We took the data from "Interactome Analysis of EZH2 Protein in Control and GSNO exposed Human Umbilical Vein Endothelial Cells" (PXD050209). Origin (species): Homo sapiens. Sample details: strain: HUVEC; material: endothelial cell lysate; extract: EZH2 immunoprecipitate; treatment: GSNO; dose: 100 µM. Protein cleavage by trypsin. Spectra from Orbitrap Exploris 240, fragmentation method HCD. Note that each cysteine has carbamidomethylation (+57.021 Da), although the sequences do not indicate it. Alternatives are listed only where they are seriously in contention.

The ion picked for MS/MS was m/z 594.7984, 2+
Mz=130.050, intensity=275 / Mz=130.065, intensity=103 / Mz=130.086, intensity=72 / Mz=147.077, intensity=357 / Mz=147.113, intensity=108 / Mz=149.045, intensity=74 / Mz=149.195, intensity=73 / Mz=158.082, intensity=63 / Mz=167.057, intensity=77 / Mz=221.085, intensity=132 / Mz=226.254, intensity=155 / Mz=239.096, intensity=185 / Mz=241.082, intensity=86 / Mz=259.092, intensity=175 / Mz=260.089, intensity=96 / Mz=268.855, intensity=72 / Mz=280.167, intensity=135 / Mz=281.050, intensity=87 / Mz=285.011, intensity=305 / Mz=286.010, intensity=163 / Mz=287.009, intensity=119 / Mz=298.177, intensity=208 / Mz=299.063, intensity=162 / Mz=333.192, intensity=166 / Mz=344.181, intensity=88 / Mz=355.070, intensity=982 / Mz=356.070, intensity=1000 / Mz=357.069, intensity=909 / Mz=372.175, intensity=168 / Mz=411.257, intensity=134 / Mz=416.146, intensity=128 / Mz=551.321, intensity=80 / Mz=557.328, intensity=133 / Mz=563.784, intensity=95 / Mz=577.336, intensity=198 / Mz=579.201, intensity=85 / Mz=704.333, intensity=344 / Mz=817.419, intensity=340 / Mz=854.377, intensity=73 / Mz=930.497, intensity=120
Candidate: [Formyl]-TEILNQEWK [75%]; alternatively T[Formyl]EILNQEWK [15%]
Protein: Histone-lysine N-methyltransferase EZH2 (EZH2, Q15910)
Protein positions: 53-61
Taxon: Homo sapiens
What each peak is for the first candidate:
y1: 147.113
y2: 333.192
y5: 704.333
y6: 817.419
y7: 930.497
b1: 130.050
b2: 259.092
b3: 372.175
y1-17: 130.086
b2-18: 241.082
a3: 344.181